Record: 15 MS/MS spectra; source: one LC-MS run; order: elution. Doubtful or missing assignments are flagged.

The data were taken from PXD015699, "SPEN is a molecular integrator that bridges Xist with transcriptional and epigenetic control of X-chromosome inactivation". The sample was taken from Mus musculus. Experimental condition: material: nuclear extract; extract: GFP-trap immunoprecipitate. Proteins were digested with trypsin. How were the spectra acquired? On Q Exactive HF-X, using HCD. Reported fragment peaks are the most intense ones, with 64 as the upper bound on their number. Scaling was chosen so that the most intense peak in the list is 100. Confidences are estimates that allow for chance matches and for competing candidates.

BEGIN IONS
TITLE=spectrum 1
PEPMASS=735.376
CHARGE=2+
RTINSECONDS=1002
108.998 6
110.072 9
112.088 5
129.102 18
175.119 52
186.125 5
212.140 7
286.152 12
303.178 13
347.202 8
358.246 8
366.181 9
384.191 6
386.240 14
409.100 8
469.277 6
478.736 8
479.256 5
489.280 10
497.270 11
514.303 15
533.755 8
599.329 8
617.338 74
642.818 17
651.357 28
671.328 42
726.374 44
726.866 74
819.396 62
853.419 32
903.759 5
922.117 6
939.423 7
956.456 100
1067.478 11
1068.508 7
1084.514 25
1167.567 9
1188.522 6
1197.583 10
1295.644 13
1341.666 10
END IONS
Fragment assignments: [(175.119, "y1 +R"), (303.178, "y2 +Q"), (489.280, "y4 +SV"), (617.338, "y5 +Q"), (819.396, "y7 +SD"), (956.456, "y8 +H"), (478.736, "y8^2+"), (1084.514, "y9 +Q"), (642.818, "y11^2+ +SL"), (1341.666, "y12 +G"), (671.328, "y12^2+"), (186.125, "b2 +KG"), (386.240, "b4 +SL"), (514.303, "b5 +Q"), (651.357, "b6 +H"), (853.419, "b8 +SD"), (1068.508, "b10 +QS"), (1167.567, "b11 +V"), (1295.644, "b12 +Q"), (286.152, "y2-NH3"), (599.329, "y5-H2O"), (939.423, "y8-NH3"), (1067.478, "y9-NH3"), (533.755, "y9-H2O^2+"), (497.270, "b5-NH3"), (358.246, "a4"), (726.374, "prec-H2O^2+"), (726.866, "prec-NH3^2+"), (110.072, "imm H"), (112.088, "imm R-NH3")]
Possible identities:
* KGSLQHSDQSVQR: 99%
PTMs: none
Chemical formula: C59H100N22O22
Calculated mass: 1468.7383 Da
Source protein: Transcription termination factor 2 (Ttf2, Q5NC05)
Location: 357-369

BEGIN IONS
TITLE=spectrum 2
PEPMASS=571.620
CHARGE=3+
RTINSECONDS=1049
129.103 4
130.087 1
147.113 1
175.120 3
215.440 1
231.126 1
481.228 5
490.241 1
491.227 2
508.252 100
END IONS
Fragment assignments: [(147.113, "y1 +K"), (129.103, "y1-H2O"), (130.087, "y1-NH3")]
Possible identities:
* KHTADENPDKSTLEK: 60%

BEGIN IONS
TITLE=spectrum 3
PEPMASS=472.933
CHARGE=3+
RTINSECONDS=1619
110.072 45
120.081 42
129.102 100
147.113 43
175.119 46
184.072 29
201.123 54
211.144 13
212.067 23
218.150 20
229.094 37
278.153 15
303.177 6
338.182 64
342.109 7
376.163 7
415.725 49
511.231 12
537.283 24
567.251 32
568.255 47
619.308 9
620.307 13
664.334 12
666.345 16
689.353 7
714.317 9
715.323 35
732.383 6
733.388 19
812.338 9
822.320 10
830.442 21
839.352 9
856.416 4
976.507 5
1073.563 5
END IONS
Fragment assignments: [(147.113, "y1 +K"), (218.150, "y2 +A"), (666.345, "y6"), (976.507, "y9 +PNV"), (1073.563, "y10 +P"), (537.283, "y10^2+"), (129.102, "y1-H2O"), (201.123, "y2-NH3"), (120.081, "imm F")]
Possible identities:
* KSKPPNVTAFEAK: 90%
PTMs: none
Chemical formula: C64H105N17O19
Calculated mass: 1415.7773 Da

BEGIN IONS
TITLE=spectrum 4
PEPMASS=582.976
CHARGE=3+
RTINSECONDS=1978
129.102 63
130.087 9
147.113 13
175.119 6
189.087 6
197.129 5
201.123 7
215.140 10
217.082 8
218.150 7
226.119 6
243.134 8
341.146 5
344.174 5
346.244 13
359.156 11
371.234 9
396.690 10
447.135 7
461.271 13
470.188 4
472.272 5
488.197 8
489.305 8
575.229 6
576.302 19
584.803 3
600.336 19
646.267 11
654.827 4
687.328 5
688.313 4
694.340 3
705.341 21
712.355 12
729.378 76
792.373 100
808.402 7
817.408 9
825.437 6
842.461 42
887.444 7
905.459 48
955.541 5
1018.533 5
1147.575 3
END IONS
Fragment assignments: [(147.113, "y1 +K"), (218.150, "y2 +A"), (346.244, "y3 +K"), (461.271, "y4 +D"), (576.302, "y5 +D"), (705.341, "y6 +E"), (792.373, "y7 +S"), (396.690, "y7^2+"), (905.459, "y8 +L"), (1018.533, "y9 +I"), (1147.575, "y10 +E"), (371.234, "b3 +KLE"), (472.272, "b4 +T"), (600.336, "b5 +Q"), (729.378, "b6 +E"), (842.461, "b7 +I"), (955.541, "b8 +L"), (129.102, "y1-H2O"), (130.087, "y1-NH3"), (201.123, "y2-NH3"), (687.328, "y6-H2O"), (688.313, "y6-NH3"), (344.174, "y6-H2O^2+"), (887.444, "y8-H2O"), (712.355, "b6-NH3"), (825.437, "b7-NH3"), (189.087, "int(SE-CO)"), (215.140, "int(LE-CO)"), (217.082, "int(SE)"), (243.134, "int(LE)"), (341.146, "int(ETQ-H2O)"), (359.156, "int(ETQ)"), (447.135, "int(SEDD)"), (488.197, "int(ETQE)")]
Possible identities:
* KLETQEILSEDDKAK: 99%
PTMs: none
Chemical formula: C74H127N19O29
Calculated mass: 1745.9047 Da
Source protein: Bromodomain adjacent to zinc finger domain protein 2A (Baz2a, Q91YE5)
Location: 687-701

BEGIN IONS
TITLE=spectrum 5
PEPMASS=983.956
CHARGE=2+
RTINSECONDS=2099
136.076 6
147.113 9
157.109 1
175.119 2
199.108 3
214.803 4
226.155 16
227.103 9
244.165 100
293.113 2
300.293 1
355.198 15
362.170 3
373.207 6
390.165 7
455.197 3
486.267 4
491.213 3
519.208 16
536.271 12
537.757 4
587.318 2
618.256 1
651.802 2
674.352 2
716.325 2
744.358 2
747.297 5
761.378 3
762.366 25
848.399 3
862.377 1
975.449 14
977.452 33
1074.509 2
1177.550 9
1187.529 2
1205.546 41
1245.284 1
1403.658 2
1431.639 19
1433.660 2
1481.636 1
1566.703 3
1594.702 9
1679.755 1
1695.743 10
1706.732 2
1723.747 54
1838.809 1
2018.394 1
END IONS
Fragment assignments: [(147.113, "y1 +K"), (244.165, "y2 +P"), (373.207, "y3 +E"), (536.271, "y4 +Y"), (762.366, "y6 +PE"), (1481.636, "y13"), (486.267, "b4"), (587.318, "b5 +T"), (674.352, "b6 +S"), (761.378, "b7 +S"), (977.452, "b9 +SE"), (1074.509, "b10 +P"), (537.757, "b10^2+"), (1205.546, "b11 +M"), (651.802, "b12^2+ +P"), (1431.639, "b13 +E"), (716.325, "b13^2+"), (1594.702, "b14 +Y"), (1723.747, "b15 +E"), (862.377, "b15^2+"), (226.155, "y2-H2O"), (355.198, "y3-H2O"), (744.358, "b7-NH3"), (1187.529, "b11-H2O"), (1706.732, "b15-NH3"), (1177.550, "a11"), (1566.703, "a14"), (1695.743, "a15"), (975.449, "prec-NH3^2+"), (199.108, "int(EP-CO)"), (227.103, "int(EP)"), (293.113, "int(EY)"), (390.165, "int(PEY)"), (455.197, "int(EPMP)"), (519.208, "int(PEYE)"), (618.256, "int(PMPEY)"), (747.297, "int(PMPEYE)"), (136.076, "imm Y")]
Possible identities:
* RVTETSSSEPMPEYEPK: 99%
PTMs: none
Chemical formula: C83H131N21O32S
Calculated mass: 1965.8990 Da
Source protein: Probable JmjC domain-containing histone demethylation protein 2C (Jmjd1c, Q69ZK6)
Location: 205-221

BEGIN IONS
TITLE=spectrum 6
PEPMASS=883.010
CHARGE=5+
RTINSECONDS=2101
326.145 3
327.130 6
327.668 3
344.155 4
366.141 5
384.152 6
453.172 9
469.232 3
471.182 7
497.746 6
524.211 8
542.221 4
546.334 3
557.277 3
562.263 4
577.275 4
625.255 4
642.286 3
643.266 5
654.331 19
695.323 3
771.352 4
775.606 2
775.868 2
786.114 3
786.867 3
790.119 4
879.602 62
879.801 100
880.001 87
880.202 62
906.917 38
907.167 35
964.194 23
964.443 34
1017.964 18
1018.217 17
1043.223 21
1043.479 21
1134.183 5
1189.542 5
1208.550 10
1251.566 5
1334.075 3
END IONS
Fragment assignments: [(557.277, "y5"), (654.331, "y6 +P"), (327.668, "y6^2+"), (469.232, "y8^2+ +PW"), (497.746, "y9^2+ +G"), (562.263, "y10^2+ +E"), (577.275, "y15^3+"), (1189.542, "y31^3+"), (1208.550, "y32^3+ +G"), (344.155, "b3 +QNT"), (964.443, "y17-H2O^2+"), (326.145, "b3-H2O"), (327.130, "b3-NH3"), (384.152, "b4-NH3"), (471.182, "b5-NH3"), (542.221, "b6-NH3"), (642.286, "b7-H2O"), (643.266, "b7-NH3"), (879.602, "prec-NH3^5+"), (879.801, "prec-NH3^5+ isotope"), (880.001, "prec-NH3^5+ 2nd isotope"), (880.202, "prec-NH3^5+ 3rd isotope")]
Possible identities:
* QNTGSATQGPAYHGVNRTDEMLHTDQRANHEGPWPSHGTR: 60%

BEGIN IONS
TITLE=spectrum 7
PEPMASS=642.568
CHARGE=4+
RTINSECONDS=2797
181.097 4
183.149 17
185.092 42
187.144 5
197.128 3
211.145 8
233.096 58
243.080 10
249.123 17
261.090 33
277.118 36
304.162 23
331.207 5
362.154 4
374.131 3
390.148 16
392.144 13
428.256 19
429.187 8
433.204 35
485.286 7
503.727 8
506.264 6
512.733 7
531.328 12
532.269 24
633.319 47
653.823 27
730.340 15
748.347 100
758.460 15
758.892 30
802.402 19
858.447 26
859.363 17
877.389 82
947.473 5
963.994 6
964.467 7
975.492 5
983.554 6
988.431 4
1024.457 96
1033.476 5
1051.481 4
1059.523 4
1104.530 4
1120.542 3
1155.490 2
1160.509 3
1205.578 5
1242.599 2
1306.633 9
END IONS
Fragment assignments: [(975.492, "y7"), (1104.530, "y8 +E"), (1205.578, "y9 +T"), (1306.633, "y10 +T"), (653.823, "y10^2+"), (758.892, "y12^2+ +PI"), (506.264, "y12^3+"), (802.402, "y13^2+ +S"), (429.187, "b3 +YQH"), (730.340, "b6 +LST"), (964.467, "b8 +AY"), (1051.481, "b9 +S"), (1033.476, "b9-H2O")]
Possible identities:
* YQHLSTAYSPITTETQREWQK: 90%
PTMs: none
Chemical formula: C114H171N31O37
Calculated mass: 2566.2452 Da
Apparently also in the isolation window: EMFEDTVEER, 2+, precursor 642.77. Ions: b2 261.090, y2 304.162, y3 433.204, y4 532.269, y5 633.319, y6 748.347, y7 877.389, y8 1024.457, y9 1155.490

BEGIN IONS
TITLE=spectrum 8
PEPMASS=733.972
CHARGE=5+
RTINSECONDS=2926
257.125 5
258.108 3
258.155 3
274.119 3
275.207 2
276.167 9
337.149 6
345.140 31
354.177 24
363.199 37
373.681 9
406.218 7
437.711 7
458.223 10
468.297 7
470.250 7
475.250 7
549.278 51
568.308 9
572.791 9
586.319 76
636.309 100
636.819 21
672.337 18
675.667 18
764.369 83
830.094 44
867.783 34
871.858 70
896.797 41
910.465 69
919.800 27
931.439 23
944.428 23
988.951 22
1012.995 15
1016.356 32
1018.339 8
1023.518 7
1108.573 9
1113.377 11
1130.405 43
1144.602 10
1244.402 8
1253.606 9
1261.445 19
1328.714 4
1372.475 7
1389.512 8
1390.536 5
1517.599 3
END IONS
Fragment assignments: [(276.167, "y2 +TR"), (363.199, "y3 +S"), (549.278, "y4 +W"), (636.309, "y5 +S"), (764.369, "y6 +Q"), (258.155, "b2 +RT"), (468.297, "b4 +PL"), (910.465, "b8"), (572.791, "b10^2+ +PH"), (636.819, "b11^2+ +Q"), (672.337, "b12^2+ +A"), (1108.573, "b20^2+"), (373.681, "y6-H2O^2+"), (437.711, "y7-H2O^2+")]
Possible identities:
* RTPLPSEEPHQASLSSTLQRPSSLSSQQSWSTR: 90%
PTMs: none
Chemical formula: C154H249N49O55
Calculated mass: 3664.8194 Da
Source protein: LIM domain only 7 (Lmo7, A0AAQ4VMW3)
Location: 849-881

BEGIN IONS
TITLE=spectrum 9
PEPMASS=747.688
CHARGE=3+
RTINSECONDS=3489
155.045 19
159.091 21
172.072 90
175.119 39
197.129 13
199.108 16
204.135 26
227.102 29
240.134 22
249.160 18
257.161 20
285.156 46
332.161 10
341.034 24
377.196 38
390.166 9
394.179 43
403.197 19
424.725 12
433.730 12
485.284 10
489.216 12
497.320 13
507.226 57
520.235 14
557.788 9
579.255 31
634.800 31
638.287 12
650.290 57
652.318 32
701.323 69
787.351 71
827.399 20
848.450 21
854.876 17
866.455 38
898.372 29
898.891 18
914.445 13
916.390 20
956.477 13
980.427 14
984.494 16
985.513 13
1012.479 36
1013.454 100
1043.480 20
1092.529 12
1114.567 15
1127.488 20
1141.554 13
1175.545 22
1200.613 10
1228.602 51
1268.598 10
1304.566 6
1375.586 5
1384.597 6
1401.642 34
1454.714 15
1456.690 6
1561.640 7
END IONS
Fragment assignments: [(175.119, "y1 +R"), (377.196, "y3 +AM"), (579.255, "y5 +SD"), (650.290, "y6 +A"), (787.351, "y7 +H"), (394.179, "y7^2+"), (916.390, "y8 +E"), (1013.454, "y9 +P"), (507.226, "y9^2+"), (1127.488, "y10 +N"), (652.318, "b6"), (866.455, "b8 +IT"), (433.730, "b8^2+"), (1114.567, "b10 +FT"), (557.788, "b10^2+"), (1228.602, "b11 +N"), (1454.714, "b13 +PE"), (898.372, "y8-H2O"), (848.450, "b8-H2O"), (424.725, "b8-H2O^2+"), (1200.613, "a11"), (199.108, "int(PE-CO)"), (227.102, "int(PE)")]
Possible identities:
* SRGFGFITFTNPEHASDAMR: 99%
PTMs: none
Chemical formula: C98H145N29O30S
Calculated mass: 2240.0433 Da
Source protein: RNA-binding protein 3 (Rbm3, O89086)
Location: 46-65
Apparently also in the isolation window: GNLYSFGCPEYGQLGHNSDGK, 3+, precursor 748.33. Ions: b2 172.072, y2 204.135, b3 285.156, y5 520.235, y8 827.399, y10 1012.479, y11 1175.545, y13 1401.642

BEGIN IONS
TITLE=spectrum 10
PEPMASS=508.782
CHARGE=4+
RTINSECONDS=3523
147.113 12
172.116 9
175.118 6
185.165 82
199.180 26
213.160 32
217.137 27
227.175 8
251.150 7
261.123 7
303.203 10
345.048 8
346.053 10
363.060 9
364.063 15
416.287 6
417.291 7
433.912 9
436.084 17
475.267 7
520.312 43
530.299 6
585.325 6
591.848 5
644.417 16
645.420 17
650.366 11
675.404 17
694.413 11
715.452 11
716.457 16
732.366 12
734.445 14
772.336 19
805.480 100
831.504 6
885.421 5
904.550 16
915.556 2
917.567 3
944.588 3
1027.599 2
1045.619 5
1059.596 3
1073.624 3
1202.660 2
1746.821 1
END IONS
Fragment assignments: [(147.113, "y1 +K"), (675.404, "y6"), (1059.596, "y10"), (530.299, "y10^2+"), (475.267, "b4"), (732.366, "b6 +QE"), (585.325, "b5-H2O")]
Possible identities:
* KQAFQELQGDLVELSKAK: 90%
PTMs: none
Chemical formula: C90H150N24O29
Calculated mass: 2031.1001 Da
Source protein: Pumilio homolog 3 (Pum3, Q8BKS9)
Location: 195-212
Apparently also in the isolation window: IVATLPYIK, 2+, precursor 509.32. Ions: b2 213.160, y4 520.312, y6 734.445, y7 805.480, y8 904.550

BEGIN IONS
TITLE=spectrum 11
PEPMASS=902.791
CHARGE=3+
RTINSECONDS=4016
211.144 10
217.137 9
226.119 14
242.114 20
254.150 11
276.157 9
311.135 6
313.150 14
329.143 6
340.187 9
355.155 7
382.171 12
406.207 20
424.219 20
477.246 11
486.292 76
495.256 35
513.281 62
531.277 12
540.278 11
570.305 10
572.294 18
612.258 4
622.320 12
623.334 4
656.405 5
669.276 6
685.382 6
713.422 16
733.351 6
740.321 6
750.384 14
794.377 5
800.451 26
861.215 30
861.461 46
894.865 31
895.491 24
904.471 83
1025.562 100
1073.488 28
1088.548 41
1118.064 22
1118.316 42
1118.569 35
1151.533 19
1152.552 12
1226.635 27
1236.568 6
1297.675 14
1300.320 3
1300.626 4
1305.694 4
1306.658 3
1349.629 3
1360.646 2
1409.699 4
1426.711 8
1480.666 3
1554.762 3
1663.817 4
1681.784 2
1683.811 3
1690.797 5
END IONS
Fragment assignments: [(276.157, "y2 +EK"), (486.292, "y4 +PL"), (656.405, "y6 +GL"), (713.422, "y7 +G"), (800.451, "y8 +S"), (1025.562, "y11 +PGA"), (513.281, "y11^2+"), (1226.635, "y14 +GGS"), (1297.675, "y15 +A"), (1426.711, "y16 +E"), (1554.762, "y17 +Q"), (1683.811, "y18 +E"), (1088.548, "y23^2+"), (531.277, "b6"), (895.491, "b10"), (1409.699, "b14"), (1681.784, "b18"), (242.114, "b3-H2O"), (313.150, "b4-H2O"), (1663.817, "b18-H2O"), (211.144, "int(LP)"), (226.119, "int(PQ)"), (311.135, "int(QEA-H2O)"), (329.143, "int(QEA)"), (340.187, "int(PLE)"), (612.258, "int(PQEQE)"), (622.320, "int(PLGPQE)")]
Possible identities:
* ASTASLPLGPQEQEAGGSPGASGGLPLEK: 90%
PTMs: none
Chemical formula: C115H188N32O43
Calculated mass: 2705.3508 Da
Source protein: Transcription factor SOX-15 (Sox15, P43267)
Location: 18-46

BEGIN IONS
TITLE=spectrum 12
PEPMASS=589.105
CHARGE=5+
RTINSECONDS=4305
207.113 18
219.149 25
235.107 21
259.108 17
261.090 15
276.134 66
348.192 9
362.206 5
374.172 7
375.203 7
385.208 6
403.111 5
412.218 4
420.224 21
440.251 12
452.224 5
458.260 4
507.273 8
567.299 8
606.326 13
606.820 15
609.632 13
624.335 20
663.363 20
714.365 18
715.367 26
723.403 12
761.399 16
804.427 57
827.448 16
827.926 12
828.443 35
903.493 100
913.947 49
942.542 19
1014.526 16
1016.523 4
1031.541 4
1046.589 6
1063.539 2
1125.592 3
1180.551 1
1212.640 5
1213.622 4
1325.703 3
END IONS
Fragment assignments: [(362.206, "y4"), (1125.592, "y10"), (1212.640, "y11 +S"), (606.820, "y11^2+"), (1325.703, "y12 +L"), (663.363, "y12^2+"), (827.926, "y15^2+ +DDV"), (913.947, "y17^2+ +GD"), (609.632, "y17^3+"), (458.260, "b4"), (1016.523, "b9"), (761.399, "y14-H2O^2+"), (440.251, "b4-H2O"), (624.335, "b6-H2O"), (723.403, "b7-H2O"), (403.111, "int(GDDD)"), (412.218, "int(PSVQ)")]
Possible identities:
* ETKVPSVQFVGDDDVLSHILDREGGTK: 90%
PTMs: none
Chemical formula: C127H205N35O45
Calculated mass: 2940.4829 Da
Source protein: Origin recognition complex subunit 2 (Orc2, Q60862)
Location: 8-34
Apparently also in the isolation window: FQVGDLVWSK, 2+, precursor 589.81. Ions: b2 276.134, b3 375.203, y3 420.224, y7 804.427, y8 903.493

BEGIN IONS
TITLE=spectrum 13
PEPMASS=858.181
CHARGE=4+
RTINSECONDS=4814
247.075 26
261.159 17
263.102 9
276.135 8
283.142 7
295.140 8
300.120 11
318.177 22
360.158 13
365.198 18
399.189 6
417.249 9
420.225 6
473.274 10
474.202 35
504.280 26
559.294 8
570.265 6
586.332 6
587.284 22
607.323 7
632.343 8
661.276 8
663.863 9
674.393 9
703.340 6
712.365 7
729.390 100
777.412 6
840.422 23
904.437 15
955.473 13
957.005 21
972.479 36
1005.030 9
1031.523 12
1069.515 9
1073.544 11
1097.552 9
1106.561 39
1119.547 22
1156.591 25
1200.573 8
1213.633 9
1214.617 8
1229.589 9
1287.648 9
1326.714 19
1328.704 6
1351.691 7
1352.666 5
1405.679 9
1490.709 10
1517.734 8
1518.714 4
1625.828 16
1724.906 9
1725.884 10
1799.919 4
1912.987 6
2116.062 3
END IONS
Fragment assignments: [(261.159, "y2 +NK"), (318.177, "y3 +G"), (417.249, "y4 +V"), (504.280, "y5 +S"), (632.343, "y6 +Q"), (729.390, "y7 +P"), (365.198, "y7^2+"), (972.479, "y9 +DQ"), (1119.547, "y10 +F"), (1517.734, "y14"), (247.075, "b2 +DM"), (360.158, "b3 +L"), (474.202, "b4 +N"), (587.284, "b5 +I"), (1490.709, "b14"), (1799.919, "b17 +PVL"), (1912.987, "b18 +L"), (957.005, "b18^2+"), (1106.561, "b21^2+ +PSD"), (712.365, "y7-NH3"), (840.422, "y8-NH3"), (420.225, "y8-H2O^2+"), (1725.884, "y16-H2O"), (570.265, "b5-NH3"), (1097.552, "b21-H2O^2+"), (559.294, "a5"), (263.102, "int(FD)"), (300.120, "int(PSD)"), (399.189, "int(PSDV)")]
Possible identities:
* DMLNIPSSASHSLHPVLLPSDVFDQPQSVGNK: 99%
PTMs: none
Chemical formula: C150H237N41O49S
Calculated mass: 3428.7035 Da
Source protein: RNA-binding region-containing protein 3 (Rnpc3, Q3UZ01)
Location: 287-318

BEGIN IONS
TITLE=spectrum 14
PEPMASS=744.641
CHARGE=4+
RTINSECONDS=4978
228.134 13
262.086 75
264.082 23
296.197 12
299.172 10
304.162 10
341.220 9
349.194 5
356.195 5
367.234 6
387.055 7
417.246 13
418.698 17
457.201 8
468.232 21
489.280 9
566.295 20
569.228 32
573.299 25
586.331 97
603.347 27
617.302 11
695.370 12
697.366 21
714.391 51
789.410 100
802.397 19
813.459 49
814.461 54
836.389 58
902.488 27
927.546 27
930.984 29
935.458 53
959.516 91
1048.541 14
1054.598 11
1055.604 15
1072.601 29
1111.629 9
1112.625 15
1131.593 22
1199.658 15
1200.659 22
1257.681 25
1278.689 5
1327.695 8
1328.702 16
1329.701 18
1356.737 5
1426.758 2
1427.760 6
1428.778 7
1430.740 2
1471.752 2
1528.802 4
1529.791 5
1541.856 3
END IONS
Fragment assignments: [(304.162, "y2 +ER"), (417.246, "y3 +L"), (603.347, "y5 +SV"), (789.410, "y7 +GE"), (902.488, "y8 +L"), (959.516, "y9 +G"), (1072.601, "y10 +L"), (1200.659, "y11 +Q"), (1257.681, "y12 +G"), (1356.737, "y13 +V"), (1528.802, "y15 +GD"), (569.228, "b5"), (836.389, "b8 +PGL"), (418.698, "b8^2+"), (935.458, "b9 +V"), (468.232, "b9^2+"), (1048.541, "b10 +L"), (1054.598, "y10-H2O"), (566.295, "b11-H2O^2+"), (1430.740, "b14-NH3"), (1327.695, "b27-H2O^2+"), (228.134, "int(GLG)"), (299.172, "int(LGQ)"), (341.220, "int(LGLG)"), (356.195, "int(LGQG)"), (367.234, "int(PGLV)")]
Possible identities:
* SHNTEPGLVLTLGQGDVGQLGLGESVLER: 99%
PTMs: none
Chemical formula: C127H211N37O45
Calculated mass: 2974.5360 Da
Source protein: Regulator of chromosome condensation (Rcc1, Q8VE37)
Location: 29-57

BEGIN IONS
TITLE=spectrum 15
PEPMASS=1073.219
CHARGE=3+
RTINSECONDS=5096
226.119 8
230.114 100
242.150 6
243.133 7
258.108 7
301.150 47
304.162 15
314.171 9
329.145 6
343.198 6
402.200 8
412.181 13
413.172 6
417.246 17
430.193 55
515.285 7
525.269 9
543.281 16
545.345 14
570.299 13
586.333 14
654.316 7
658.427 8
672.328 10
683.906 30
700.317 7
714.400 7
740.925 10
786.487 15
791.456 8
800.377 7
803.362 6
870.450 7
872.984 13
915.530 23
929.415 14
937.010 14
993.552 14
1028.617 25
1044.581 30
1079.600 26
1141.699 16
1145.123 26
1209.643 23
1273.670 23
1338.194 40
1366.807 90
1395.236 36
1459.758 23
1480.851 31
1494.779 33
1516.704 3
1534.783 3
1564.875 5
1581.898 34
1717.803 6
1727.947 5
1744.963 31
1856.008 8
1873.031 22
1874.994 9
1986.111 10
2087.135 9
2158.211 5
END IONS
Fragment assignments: [(304.162, "y2 +ER"), (417.246, "y3 +I"), (545.345, "y4 +K"), (658.427, "y5 +L"), (786.487, "y6 +Q"), (915.530, "y7 +E"), (1028.617, "y8 +L"), (1141.699, "y9 +L"), (1366.807, "y11 +PQ"), (683.906, "y11^2+"), (1480.851, "y12 +N"), (740.925, "y12^2+"), (1581.898, "y13 +T"), (791.456, "y13^2+"), (1744.963, "y14 +Y"), (872.984, "y14^2+"), (1873.031, "y15 +Q"), (937.010, "y15^2+"), (1986.111, "y16 +L"), (993.552, "y16^2+"), (2087.135, "y17 +T"), (2158.211, "y18 +A"), (1079.600, "y18^2+"), (1145.123, "y19^2+ +M"), (1209.643, "y20^2+ +E"), (1273.670, "y21^2+ +Q"), (1338.194, "y22^2+ +E"), (1494.779, "y25^2+ +AEI"), (230.114, "b2 +TQ"), (301.150, "b3 +A"), (430.193, "b4 +E"), (543.281, "b5 +I"), (672.328, "b6 +E"), (800.377, "b7 +Q"), (929.415, "b8 +E"), (1564.875, "y13-NH3"), (1727.947, "y14-NH3"), (1856.008, "y15-NH3"), (412.181, "b4-H2O"), (413.172, "b4-NH3"), (525.269, "b5-H2O"), (654.316, "b6-H2O"), (402.200, "a4"), (515.285, "a5"), (226.119, "int(PQ)"), (242.150, "int(LQ)"), (243.133, "int(EI)"), (258.108, "int(EQ)"), (314.171, "int(AEI)"), (329.145, "int(QAE)"), (343.198, "int(TLQ)")]
Possible identities:
* TQAEIEQEMATLQYTNPQLLEQLKIER: 99%
PTMs: none
Chemical formula: C139H229N37O48S
Calculated mass: 3216.6336 Da
Source protein: pre-mRNA 3' end processing protein WDR33 (Wdr33, Q8K4P0)
Location: 537-563